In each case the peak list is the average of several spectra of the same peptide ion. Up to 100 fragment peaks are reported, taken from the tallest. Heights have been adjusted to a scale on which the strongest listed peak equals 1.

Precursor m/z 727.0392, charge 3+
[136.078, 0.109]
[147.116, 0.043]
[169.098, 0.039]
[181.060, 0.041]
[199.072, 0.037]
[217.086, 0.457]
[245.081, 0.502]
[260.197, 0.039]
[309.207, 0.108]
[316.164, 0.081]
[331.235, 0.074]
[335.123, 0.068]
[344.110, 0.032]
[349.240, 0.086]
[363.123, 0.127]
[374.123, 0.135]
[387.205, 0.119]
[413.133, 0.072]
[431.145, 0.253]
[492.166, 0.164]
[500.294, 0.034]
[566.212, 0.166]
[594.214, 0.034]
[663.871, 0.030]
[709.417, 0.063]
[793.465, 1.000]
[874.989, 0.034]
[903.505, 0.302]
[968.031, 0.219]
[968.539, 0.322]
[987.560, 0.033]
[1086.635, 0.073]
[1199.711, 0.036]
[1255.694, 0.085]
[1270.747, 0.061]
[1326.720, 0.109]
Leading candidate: DEEGYPAFALVNRVTGEAIK
Certainty: confident
Mods: none
Elemental formula: C97H151N25O32
Explained intensity: 83%
Bond coverage: 12 of 19
Ion assignments:
imm(Y): 136.08
y1: 147.12
int PA: 169.10
a2: 217.09
b2: 245.08
y2: 260.20
int PAF: 316.16
y3: 331.24
b3: 374.12
int PAFA: 387.21
b4-H2O: 413.13
b4: 431.15
int PAFAL: 500.29
a5: 566.21
b5: 594.21
y13++: 709.42
y15++: 793.47
y16++: 874.99
y17++: 903.51
y18++: 968.03
y18++ isotope: 968.54
y9: 987.56
y10: 1086.64
y11: 1199.71
y12: 1270.75

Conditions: The material is from Zea mays. Fragmentation | CID.